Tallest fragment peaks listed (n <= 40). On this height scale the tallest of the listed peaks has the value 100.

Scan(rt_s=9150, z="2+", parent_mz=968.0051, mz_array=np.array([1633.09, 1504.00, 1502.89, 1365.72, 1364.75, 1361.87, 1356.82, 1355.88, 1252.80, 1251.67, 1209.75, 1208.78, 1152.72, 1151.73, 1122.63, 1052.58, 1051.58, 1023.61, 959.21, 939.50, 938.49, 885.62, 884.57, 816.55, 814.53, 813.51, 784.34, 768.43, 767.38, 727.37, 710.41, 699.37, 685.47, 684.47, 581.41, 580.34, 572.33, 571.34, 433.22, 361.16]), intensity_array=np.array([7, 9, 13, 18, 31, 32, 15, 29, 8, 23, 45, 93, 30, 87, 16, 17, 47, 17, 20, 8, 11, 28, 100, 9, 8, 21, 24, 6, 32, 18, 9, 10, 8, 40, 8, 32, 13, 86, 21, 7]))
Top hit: (cam)-FVEFFGPGIAELPLADR
Chance of being right: 0.70
Not ruled out: another sequence or form - 0.30
Explained peaks:
361.16: y_3
433.22: b_3
571.34: y_5
572.33: y_5 M+1
580.34: b_4
581.41: b_4 M+1
684.47: y_6
685.47: y_6 M+1
699.37: a_5
710.41: b_5-NH3
727.37: b_5
784.34: b_6
813.51: y_7
814.53: y_7 M+1
816.55: y_15 2+
884.57: y_8
885.62: y_8 M+1
938.49: b_8
939.50: b_8 M+1
959.21: precursor-H2O 2+
1023.61: a_9
1051.58: b_9
1052.58: b_9 M+1
1122.63: b_10
1151.73: y_11
1152.72: y_11 M+1
1208.78: y_12
1209.75: y_12 M+1
1251.67: b_11
1252.80: b_11 M+1
1355.88: y_13
1356.82: y_13 M+1
1364.75: b_12
1365.72: b_12 M+1
1502.89: y_14
1504.00: y_14 M+1

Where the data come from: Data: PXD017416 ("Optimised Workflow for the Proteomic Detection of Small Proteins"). The biological source of the sample is Bacillus subtilis subsp. subtilis str. 168. Sample details: strain: 168 trp+; material: cells; extract: trypsin digest; method: LTQ Orbitrap Elite, CID. Proteolysis: trypsin. Which fragmentation method? CID. MS2 resolution: low (0.5 m/z tolerance).